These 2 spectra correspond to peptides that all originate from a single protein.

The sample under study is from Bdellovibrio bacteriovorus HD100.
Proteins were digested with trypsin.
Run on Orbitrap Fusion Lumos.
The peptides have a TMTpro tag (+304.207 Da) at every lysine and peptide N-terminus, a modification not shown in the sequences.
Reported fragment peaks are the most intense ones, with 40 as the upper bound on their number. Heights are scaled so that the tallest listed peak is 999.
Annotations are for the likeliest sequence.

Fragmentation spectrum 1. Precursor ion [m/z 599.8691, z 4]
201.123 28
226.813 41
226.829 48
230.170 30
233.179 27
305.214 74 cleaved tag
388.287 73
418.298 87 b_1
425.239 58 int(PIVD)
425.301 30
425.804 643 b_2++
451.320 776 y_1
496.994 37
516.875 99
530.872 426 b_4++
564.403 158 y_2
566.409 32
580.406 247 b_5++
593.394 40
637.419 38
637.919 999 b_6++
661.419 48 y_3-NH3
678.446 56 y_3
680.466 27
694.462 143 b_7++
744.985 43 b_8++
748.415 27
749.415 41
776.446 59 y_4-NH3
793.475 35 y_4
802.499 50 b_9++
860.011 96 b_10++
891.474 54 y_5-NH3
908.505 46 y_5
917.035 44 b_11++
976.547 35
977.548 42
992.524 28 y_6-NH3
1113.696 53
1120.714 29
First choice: IKPIVDLTDDNLK
P(correct): 0.95

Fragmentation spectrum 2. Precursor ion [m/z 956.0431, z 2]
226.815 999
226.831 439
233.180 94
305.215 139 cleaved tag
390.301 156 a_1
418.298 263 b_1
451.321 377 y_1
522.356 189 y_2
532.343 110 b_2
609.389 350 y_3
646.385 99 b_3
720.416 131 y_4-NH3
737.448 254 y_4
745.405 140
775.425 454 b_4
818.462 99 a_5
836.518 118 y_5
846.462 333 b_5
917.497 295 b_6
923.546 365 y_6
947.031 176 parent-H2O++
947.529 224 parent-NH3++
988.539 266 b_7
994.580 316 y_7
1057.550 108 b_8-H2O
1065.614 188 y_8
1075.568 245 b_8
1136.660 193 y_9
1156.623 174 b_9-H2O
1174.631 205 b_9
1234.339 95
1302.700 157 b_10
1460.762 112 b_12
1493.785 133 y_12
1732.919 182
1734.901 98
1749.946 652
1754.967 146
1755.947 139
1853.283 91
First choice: LNNEAAASVQSAK
P(correct): 0.99

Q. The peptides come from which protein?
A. Uncharacterized protein (Bd3702, Q6MH56).

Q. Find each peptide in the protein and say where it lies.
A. LNNEAAASVQSAK (200-212), IKPIVDLTDDNLK (458-470).

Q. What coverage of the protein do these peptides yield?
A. Out of 470 residues, 26; that is 6%.